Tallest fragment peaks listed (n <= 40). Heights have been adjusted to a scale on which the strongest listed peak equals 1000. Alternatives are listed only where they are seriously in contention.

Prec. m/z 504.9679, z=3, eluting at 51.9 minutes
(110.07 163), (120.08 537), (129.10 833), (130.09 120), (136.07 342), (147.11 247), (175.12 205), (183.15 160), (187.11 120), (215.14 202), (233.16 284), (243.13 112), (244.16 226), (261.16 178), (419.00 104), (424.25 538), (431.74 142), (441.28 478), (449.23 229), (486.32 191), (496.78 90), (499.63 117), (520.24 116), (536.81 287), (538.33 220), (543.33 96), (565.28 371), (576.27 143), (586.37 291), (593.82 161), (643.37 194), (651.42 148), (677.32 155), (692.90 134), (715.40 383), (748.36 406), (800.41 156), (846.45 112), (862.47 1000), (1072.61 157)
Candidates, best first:
1. KVVNPLFEK(+58.01)RPK, probability 75%
Observed mass: 1511.882 Da
What each peak is: 862.47 [y6], 129.10 [y1-H2O], 424.25 [b4-NH3], 120.08 [imm(F)], 441.28 [b4], 715.40 [y5], 586.37 [y4], 536.81 [y8 2+], 147.11 [y1], 244.16 [y2], 538.33 [b5], 643.37 [y10 2+], 261.16 [b5-NH3 2+], 593.82 [y9 2+], 1072.61 [y8], 651.42 [b6], 431.74 [y6 2+], 692.90 [y11 2+], 130.09 [y1-NH3]

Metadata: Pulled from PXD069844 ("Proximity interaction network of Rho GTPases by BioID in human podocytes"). Species: Homo sapiens. The peptides come from proteins digested with trypsin. The instrument in this experiment was Orbitrap Fusion.